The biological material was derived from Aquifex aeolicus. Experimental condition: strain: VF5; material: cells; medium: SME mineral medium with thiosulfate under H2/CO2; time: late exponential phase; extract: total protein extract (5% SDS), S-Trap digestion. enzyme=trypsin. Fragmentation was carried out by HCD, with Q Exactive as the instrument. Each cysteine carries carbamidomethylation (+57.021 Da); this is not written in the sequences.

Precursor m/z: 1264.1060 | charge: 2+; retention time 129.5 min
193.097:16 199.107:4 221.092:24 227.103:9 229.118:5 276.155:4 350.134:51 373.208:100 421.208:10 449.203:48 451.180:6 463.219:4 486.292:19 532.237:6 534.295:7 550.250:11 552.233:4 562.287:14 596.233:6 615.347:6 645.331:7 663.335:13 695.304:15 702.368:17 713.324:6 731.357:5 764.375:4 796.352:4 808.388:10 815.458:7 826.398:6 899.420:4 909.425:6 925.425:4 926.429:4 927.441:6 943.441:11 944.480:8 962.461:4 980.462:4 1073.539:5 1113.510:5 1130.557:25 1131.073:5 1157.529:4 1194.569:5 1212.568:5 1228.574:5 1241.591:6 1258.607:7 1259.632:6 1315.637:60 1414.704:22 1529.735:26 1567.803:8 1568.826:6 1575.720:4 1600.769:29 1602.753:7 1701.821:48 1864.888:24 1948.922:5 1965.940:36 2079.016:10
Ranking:
* GYEVITYTADVGQGEELSEIPEK (prob. 99%)
Chemical formula: C111H171N25O42
Monoisotopic mass: 2526.2013 Da
Precursor error: -1.5 ppm
Bond coverage: 18 of 22
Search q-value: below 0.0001
Source protein: Argininosuccinate synthase (argG, O67213)
Species: Aquifex aeolicus
Peak annotations:
193.097: a2
199.107: internal-PE-28
221.092: b2
227.103: internal-PE
229.118: internal-EV
276.155: y2
350.134: b3
373.208: y3
421.208: a4
449.203: b4
451.180: internal-YTAD
486.292: y4
534.295: a5
562.287: b5
645.331: b6-18
663.335: b6
702.368: y6
808.388: b7-18
815.458: y7
826.398: b7
927.441: b8
1073.539: y9
1113.510: b10
1130.557: y10
1194.569: b11-18
1212.568: b11
1241.591: y11-17
1258.607: y11
1315.637: y12
1414.704: y13
1529.735: y14
1600.769: y15
1701.821: y16
1864.888: y17
1965.940: y18
2079.016: y19